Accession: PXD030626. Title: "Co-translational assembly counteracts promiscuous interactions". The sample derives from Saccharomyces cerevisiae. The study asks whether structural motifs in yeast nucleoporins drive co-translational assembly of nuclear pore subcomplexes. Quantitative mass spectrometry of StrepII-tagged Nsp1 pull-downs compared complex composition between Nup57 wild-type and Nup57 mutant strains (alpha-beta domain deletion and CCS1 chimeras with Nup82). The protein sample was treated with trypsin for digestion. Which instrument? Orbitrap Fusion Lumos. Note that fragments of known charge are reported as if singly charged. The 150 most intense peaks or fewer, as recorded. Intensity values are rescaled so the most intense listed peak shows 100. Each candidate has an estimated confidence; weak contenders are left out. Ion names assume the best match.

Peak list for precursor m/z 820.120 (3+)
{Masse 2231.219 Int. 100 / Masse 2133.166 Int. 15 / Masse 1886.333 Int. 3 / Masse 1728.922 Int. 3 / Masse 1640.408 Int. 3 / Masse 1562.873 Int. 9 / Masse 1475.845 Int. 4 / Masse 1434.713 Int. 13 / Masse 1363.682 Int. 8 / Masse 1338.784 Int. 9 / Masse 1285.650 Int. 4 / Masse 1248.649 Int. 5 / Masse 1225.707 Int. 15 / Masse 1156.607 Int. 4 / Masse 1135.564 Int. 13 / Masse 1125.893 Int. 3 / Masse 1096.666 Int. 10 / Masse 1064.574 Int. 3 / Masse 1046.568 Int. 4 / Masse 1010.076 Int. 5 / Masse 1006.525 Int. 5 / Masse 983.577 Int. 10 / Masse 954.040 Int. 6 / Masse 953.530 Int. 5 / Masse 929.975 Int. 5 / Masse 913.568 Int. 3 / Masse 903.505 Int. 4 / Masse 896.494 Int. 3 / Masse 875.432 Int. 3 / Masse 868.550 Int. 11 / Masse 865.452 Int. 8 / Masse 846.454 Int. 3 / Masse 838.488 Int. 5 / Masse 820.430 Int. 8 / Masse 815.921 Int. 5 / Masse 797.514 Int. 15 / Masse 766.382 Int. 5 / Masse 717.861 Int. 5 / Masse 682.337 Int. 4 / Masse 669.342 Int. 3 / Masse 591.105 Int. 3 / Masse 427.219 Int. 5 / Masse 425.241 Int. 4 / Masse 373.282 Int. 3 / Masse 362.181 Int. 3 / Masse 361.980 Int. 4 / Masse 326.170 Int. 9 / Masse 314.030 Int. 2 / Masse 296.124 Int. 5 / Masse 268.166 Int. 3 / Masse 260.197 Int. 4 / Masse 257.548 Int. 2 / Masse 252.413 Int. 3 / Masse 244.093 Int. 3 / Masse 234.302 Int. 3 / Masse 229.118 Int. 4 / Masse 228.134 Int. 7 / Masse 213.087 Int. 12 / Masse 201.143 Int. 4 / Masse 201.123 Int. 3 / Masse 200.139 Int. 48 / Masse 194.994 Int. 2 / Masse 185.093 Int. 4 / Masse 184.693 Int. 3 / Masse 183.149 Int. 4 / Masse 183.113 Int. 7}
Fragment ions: 183.113 [int(IS-H2O)] | 185.093 [int(PD-CO)] | 200.139 [a2] | 201.123 [int(IS)] | 201.143 [a2 isotope] | 213.087 [int(PD)] | 228.134 [b2] | 229.118 [int(DL)] | 260.197 [y2] | 268.166 [int(APV)] | 326.170 [int(LPD)] | 373.282 [y3] | 425.241 [int(PVVE)] | 427.219 [int(PDLT)] | 669.342 [int(PDLTEI)] | 797.514 [y7] | 838.488 [y15++] | 868.550 [y8] | 953.530 [y17++] | 983.577 [y9] | 1010.076 [y18++] | 1096.666 [y10] | 1156.607 [b21++] | 1225.707 [y11] | 1338.784 [y12] | 1475.845 [y13] | 1562.873 [y14] | 2231.219 [y20]
Candidate: NLPDLTEISHLEIDAPVVEILK
Estimated probability: 0.99
Matched intensity: 64% | Cleavages seen: 15 of 21 | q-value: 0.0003 | Protein match: Transcription initiation factor TFIID subunit 8 (TAF8, Q03750) | Protein positions: 21-42 | Taxon: Saccharomyces cerevisiae | Measured neutral mass: 2457.338 Da | Order not shown by the fragments: N1-L2, P3-D4, T6-E7, P16-E19